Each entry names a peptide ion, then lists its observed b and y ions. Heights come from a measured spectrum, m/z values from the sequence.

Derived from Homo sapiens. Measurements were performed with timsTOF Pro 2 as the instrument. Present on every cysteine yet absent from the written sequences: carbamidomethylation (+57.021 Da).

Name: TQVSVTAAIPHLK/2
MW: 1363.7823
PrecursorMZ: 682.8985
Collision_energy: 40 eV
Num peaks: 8
494.309 78 y4
678.430 100 y6
749.467 65 y7
850.515 58 y8
949.583 36 y9
1036.615 77 y10
1105.600 60 b11
1135.683 91 y11

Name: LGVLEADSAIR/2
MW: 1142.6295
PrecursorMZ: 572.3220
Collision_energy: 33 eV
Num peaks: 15
270.181 32 b3
288.203 15 y2
359.240 8 y3
446.272 16 y4
512.308 11 b5
561.299 28 y5
583.345 9 b6
632.336 38 y6
698.372 9 b7
761.379 100 y7
856.441 7 b9
874.463 51 y8
969.525 8 b10
973.531 12 y9
1030.553 13 y10

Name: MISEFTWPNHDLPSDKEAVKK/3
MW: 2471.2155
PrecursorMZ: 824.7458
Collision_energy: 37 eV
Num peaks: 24
245.132 20 b2
332.164 25 b3
461.206 3 b4
501.285 29 y9^2+
557.827 33 y10^2+
608.275 20 b5
683.870 26 y12^2+
702.451 29 y6
709.323 15 b6
736.337 44 b12^2+
789.418 29 y14^2+
817.478 16 y7
882.457 3 y15^2+
895.402 32 b7
932.981 34 y16^2+
1001.563 37 y9
1006.515 20 y17^2+
1071.037 31 y18^2+
1099.515 19 b19^2+
1114.553 100 y19^2+
1163.562 26 b20^2+
1171.095 15 y20^2+
1568.720 15 b13
1577.828 21 y14

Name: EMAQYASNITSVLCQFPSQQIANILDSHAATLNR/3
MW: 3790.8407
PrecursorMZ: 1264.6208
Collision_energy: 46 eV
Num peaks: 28
332.127 64 b3
402.246 95 y3
460.186 55 b4
503.294 51 y4
623.249 59 b5
662.852 70 y12^2+
694.286 70 b6
698.371 59 y13^2+
754.913 92 y14^2+
781.319 73 b7
818.942 99 y15^2+
975.014 72 y18^2+
984.486 42 y9
1008.445 36 b9
1048.548 83 y19^2+
1097.570 43 y10
1192.592 39 y21^2+
1196.525 41 b11
1249.134 100 y22^2+
1295.594 39 b12
1298.669 44 y23^2+
1342.185 46 y24^2+
1392.708 26 y25^2+
1408.678 27 b13
1449.250 51 y26^2+
1585.307 42 y29^2+
1666.838 33 y30^2+
1696.767 44 b15

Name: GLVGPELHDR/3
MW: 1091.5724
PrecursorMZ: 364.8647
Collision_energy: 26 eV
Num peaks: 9
270.648 50 y4^2+
335.169 36 y5^2+
383.696 60 y6^2+
412.206 59 y7^2+
427.205 60 y3
540.289 44 y4
669.331 96 y5
766.384 32 y6
823.406 100 y7

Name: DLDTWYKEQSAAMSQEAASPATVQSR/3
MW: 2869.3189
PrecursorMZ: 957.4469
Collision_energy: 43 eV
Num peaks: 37
344.145 34 b3
390.210 6 y3
423.227 36 y8^2+
445.193 27 b4
489.278 29 y4
590.269 20 b9^2+
590.326 36 y5
631.272 19 b5
633.786 35 b10^2+
661.363 27 y6
666.331 30 y13^2+
669.304 28 b11^2+
704.823 71 b12^2+
758.416 100 y7
794.336 9 b6
813.859 33 b14^2+
845.448 47 y8
877.888 35 b15^2+
910.434 31 y18^2+
916.485 56 y9
922.430 5 b7
942.409 28 b16^2+
977.928 46 b17^2+
987.522 29 y10
1013.447 22 b18^2+
1039.003 36 y20^2+
1051.473 14 b8
1056.963 21 b19^2+
1116.564 27 y11
1120.534 38 y21^2+
1179.532 18 b9
1213.574 28 y22^2+
1244.623 19 y12
1266.564 22 b10
1331.655 23 y13
1337.601 3 b11
1408.638 11 b12

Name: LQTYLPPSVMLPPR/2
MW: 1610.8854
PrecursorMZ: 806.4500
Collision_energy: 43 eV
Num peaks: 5
343.198 70 b3
619.345 64 b5
896.502 21 y8
993.555 100 y9
1106.639 19 y10

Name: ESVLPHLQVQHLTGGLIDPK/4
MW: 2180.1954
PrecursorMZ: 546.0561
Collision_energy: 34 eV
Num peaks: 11
244.166 100 y2
472.277 66 y4
585.361 17 y5
663.346 50 b6
699.404 39 y7
703.394 99 y13^2+
759.936 80 y14^2+
776.430 62 b7
800.451 66 y8
913.535 28 y9
1003.557 29 b9

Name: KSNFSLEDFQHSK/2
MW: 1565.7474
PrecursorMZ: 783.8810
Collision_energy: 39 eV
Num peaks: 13
330.177 46 b3
477.246 54 b4
499.262 100 y4
646.331 37 y5
761.358 26 y6
890.400 41 y7
921.431 41 b8
1003.484 25 y8
1090.516 37 y9
1196.558 35 b10
1237.585 82 y10
1333.617 62 b11
1351.628 48 y11

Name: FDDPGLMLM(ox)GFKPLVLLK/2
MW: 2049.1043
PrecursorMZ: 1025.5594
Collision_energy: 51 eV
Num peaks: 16
373.281 23 y3
472.349 27 y4
475.182 31 b4
532.204 20 b5
585.433 19 y5
645.288 100 b6
682.486 21 y6
776.328 60 b7
810.581 6 y7
889.412 18 b8
1014.671 21 y9
1036.448 31 b9
1093.469 38 b10
1161.706 27 y10
1274.791 36 y11
1405.831 19 y12

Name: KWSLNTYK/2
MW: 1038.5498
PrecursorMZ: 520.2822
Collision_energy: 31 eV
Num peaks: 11
310.176 20 y2
315.182 16 b2
411.224 15 y3
515.298 12 b4
525.267 18 y4
629.341 15 b5
638.351 21 y5
725.383 100 y6
730.388 13 b6
893.452 15 b7
911.462 58 y7

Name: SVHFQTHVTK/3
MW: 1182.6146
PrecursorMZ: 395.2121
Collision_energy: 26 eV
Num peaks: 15
248.160 53 y2
324.167 50 b3
347.229 62 y3
357.201 28 y6^2+
430.735 31 y7^2+
471.235 39 b4
484.288 40 y4
499.264 100 y8^2+
548.799 47 y9^2+
585.336 61 y5
599.294 63 b5
700.341 11 b6
713.394 26 y6
860.462 31 y7
1096.590 5 y9

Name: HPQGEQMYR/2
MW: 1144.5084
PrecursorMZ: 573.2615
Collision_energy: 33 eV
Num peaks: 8
235.119 58 b2
469.223 68 y3
597.281 55 y4
726.324 100 y5
783.345 48 y6
911.404 94 y7
971.404 56 b8
1008.457 29 y8